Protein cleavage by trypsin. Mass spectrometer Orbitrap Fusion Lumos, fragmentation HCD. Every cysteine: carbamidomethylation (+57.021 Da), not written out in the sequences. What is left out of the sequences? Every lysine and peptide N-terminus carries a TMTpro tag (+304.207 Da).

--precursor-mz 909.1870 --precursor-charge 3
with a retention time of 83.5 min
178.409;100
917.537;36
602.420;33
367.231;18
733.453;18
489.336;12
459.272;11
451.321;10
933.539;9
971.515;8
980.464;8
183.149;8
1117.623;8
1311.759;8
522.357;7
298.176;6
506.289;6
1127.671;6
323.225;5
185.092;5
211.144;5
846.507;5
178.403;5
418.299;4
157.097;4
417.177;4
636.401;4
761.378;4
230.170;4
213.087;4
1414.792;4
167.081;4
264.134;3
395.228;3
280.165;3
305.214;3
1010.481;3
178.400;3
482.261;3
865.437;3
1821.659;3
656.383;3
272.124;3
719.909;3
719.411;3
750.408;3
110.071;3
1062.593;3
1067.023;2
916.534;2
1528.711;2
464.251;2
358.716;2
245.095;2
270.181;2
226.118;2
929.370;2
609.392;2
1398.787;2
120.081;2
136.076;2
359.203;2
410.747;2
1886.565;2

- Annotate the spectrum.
  m/z 157.097: SP-CO internal
m/z 167.081: SP-H2O internal
m/z 183.149: LP-CO internal
m/z 185.092: SP internal
m/z 211.144: LP internal
m/z 245.095: PM[+15.9949] internal
m/z 272.124: SPS internal
m/z 280.165: SPL-H2O internal
m/z 298.176: SPL internal
m/z 305.214: intact tag
m/z 358.716: y4-NH3++
m/z 367.231: y4++
m/z 395.228: PSPL internal
m/z 410.747: y5++
m/z 418.299: b1
m/z 451.321: y1
m/z 459.272: y6++
m/z 482.261: PSPLS internal
m/z 489.336: b2
m/z 522.357: y2
m/z 602.420: b3
m/z 636.401: y3
m/z 656.383: y10++
m/z 733.453: y4
m/z 846.507: b5
m/z 917.537: y6
m/z 933.539: b6
m/z 1117.623: b8
m/z 1127.671: y8
m/z 1311.759: y10
m/z 1398.787: y11
m/z 1414.792: b11

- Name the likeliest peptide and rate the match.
  LALPM[+15.9949]SPSPLSPSPIPSPNAK (prob. 99%)

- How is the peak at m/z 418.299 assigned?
  What appears at m/z 418.299 is b1, namely the first residue (L), charge 1+.

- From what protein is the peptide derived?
  Tumor necrosis factor receptor superfamily member 21 (TNFRSF21, O75509), residues 509 to 529.

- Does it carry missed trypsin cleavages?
  Missed cleavages: none.